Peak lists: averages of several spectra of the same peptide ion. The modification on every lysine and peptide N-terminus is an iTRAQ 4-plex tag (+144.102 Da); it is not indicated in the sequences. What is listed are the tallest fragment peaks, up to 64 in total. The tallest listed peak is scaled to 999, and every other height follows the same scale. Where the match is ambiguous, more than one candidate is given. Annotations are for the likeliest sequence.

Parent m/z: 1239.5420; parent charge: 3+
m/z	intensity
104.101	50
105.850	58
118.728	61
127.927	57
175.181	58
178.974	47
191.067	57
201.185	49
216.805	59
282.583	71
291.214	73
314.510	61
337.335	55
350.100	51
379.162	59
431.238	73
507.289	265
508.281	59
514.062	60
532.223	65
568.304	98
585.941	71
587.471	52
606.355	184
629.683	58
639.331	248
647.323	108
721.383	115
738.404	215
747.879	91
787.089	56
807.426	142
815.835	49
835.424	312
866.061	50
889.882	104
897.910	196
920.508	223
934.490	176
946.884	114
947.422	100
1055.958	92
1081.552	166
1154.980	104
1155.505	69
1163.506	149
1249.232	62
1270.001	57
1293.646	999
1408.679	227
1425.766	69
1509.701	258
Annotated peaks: 291.214 y1, 507.289 y3, 606.355 y4, 721.383 y5, 835.424 y6, 934.490 y7, 1081.552 y8, 1293.646 y10, 647.323 y10++, 1408.679 y11, 1509.701 y12, 431.238 b4, 568.304 b5, 639.331 b6, 738.404 b7, 946.884 b18++, 1154.980 b21++, 807.426 b8-H3PO4, 920.508 b9-H3PO4, 897.910 b18-H3PO4++, 1163.506 b22-H3PO4++
Proposed sequence: ASAGHAVS(ph)ITQDDGGADDWETDPDFVNDVSEK (prob. 75%); else ASAGHAVSIT(ph)QDDGGADDWETDPDFVNDVSEK (prob. 25%)
Same sequence; the site is what is uncertain.
Source protein: Src substrate cortactin (Cttn, Q60598); Location: 4-35; Organism: Mus musculus

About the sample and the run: Material from Mus musculus was analysed. Peptides were fragmented with HCD.